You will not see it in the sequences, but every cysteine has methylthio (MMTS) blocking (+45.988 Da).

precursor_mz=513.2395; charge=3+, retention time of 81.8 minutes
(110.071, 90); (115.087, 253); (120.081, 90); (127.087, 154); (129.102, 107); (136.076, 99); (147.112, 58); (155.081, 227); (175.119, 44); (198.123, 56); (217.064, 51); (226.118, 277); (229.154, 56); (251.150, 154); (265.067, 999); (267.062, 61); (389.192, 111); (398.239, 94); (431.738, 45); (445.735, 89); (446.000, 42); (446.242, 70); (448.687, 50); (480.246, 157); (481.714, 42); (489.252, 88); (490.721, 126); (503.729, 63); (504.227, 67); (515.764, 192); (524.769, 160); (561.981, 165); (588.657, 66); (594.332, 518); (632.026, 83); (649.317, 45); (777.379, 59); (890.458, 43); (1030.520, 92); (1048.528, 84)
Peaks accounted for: {"imm H": 110.071, "imm F": 120.081, "int PQ-CO": 198.123, "int PQ": 226.118, "b2": 251.150, "y2": 265.067, "b6++": 389.192, "b7++": 445.735, "b8-H2O++": 480.246, "b8++": 489.252, "b9-H2O++": 515.764, "b9++": 524.769, "b5": 649.317, "b6": 777.379, "b7": 890.458, "b9-H2O": 1030.520, "b9": 1048.528}
Peptide candidates: {"LHNFHQLSAPQPC": 0.99}
Bond coverage: 7 of 12
Protein's organism: Homo sapiens
Peptide ends: one end was not made by the enzyme
Order not fixed by the main ion series: L1-H2, N3-H5, P10-Q11, P12-C13

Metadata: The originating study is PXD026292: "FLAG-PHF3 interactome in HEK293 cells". Source organism: Homo sapiens. Experimental condition: strain: HEK293T; material: cells (anti-FLAG immunoprecipitate); time: 48 h after transfection. The digestion used trypsin. Acquisition details: instrument Q Exactive, fragmentation HCD.